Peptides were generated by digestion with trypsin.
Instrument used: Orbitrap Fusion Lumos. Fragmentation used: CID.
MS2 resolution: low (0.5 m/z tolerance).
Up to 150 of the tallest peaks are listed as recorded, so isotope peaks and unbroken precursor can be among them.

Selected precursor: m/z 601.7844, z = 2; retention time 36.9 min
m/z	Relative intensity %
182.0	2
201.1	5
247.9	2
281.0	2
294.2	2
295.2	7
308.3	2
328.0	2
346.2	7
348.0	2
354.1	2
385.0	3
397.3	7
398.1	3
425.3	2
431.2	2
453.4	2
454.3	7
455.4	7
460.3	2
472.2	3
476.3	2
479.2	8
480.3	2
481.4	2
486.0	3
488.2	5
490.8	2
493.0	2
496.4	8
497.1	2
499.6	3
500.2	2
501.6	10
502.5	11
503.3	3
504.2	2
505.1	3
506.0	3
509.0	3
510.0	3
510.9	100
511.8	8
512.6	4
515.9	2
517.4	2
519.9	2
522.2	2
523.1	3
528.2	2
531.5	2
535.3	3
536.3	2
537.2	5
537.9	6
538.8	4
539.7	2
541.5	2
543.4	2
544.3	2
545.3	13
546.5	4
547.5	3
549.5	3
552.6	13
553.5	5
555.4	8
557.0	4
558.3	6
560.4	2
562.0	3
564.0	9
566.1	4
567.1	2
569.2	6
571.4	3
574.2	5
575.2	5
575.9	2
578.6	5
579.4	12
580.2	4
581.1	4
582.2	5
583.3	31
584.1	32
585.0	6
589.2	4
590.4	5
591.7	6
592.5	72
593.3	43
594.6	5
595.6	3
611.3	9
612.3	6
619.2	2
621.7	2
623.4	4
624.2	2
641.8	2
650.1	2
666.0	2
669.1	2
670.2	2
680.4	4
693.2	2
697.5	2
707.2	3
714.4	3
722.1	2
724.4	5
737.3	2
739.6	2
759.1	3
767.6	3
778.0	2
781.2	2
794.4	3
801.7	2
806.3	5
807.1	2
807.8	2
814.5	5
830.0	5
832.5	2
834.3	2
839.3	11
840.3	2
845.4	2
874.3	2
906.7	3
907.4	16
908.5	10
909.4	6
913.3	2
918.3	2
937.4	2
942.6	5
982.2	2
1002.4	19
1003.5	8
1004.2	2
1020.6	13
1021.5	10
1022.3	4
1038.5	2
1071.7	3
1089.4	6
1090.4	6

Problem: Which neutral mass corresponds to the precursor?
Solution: From (m/z − 1.00728) × 2 we get 1201.554 Da.

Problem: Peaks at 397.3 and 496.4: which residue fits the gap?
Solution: Here the gap is 99.1, a match for valine (V) with its residue mass of 99.1.

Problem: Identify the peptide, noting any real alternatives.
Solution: LSM(+31.99)DIDVSYK
Est. probability: 90%

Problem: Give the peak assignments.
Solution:
- 1002.4: y8
- 545.3: y9²⁺
- 839.3: y7
- 501.6: y8²⁺
- 611.3: y5
- 1003.5: y8 isotope
- 496.4: y4
- 397.3: y3
- 346.2: b3-H2O
- 1089.4: y9
- 201.1: b2
- 724.4: y6
- 806.3: b7
- 840.3: y7 isotope

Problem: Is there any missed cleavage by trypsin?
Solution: The peptide contains none.